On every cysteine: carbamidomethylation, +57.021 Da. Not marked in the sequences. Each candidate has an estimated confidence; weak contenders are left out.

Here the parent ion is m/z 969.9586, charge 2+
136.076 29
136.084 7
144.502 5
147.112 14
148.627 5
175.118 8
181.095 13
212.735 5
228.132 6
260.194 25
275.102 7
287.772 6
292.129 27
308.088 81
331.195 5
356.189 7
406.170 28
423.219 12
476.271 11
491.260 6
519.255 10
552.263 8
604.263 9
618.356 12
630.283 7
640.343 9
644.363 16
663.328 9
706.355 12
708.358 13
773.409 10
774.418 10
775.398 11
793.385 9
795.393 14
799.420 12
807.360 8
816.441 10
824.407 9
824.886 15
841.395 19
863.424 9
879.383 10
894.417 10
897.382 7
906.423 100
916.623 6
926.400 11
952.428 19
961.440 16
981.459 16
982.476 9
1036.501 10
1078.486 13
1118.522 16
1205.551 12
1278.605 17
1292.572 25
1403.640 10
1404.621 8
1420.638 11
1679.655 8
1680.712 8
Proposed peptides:
- YQNLQSSHSTSTESELK [high, 99%]
PTMs: none; Formula: C80H127N23O33; Precursor mass error: +3.1 ppm; Matched intensity: 36%; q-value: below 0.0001; Organism: Danio rerio; Measured neutral mass: 1937.903 Da
Annotation: 136.076 -> immonium Y; 147.112 -> y1; 260.194 -> y2; 275.102 -> b2-NH3; 292.129 -> b2; 356.189 -> int QNL; 406.170 -> b3; 476.271 -> y4; 491.260 -> a4; 519.255 -> b4; 630.283 -> b5-NH3; 706.355 -> y6; 793.385 -> y7; 824.407 -> y15(2+); 894.417 -> y8; 961.440 -> parent-NH3(2+); 981.459 -> y9; 1118.522 -> y10; 1205.551 -> y11; 1292.572 -> y12; 1403.640 -> y13-NH3; 1420.638 -> y13

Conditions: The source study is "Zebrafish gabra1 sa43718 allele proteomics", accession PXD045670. The sample derives from Danio rerio. Conditions of this sample: material: whole brain homogenate. Peptides were produced with trypsin as the protease. The peptides were measured on Q Exactive.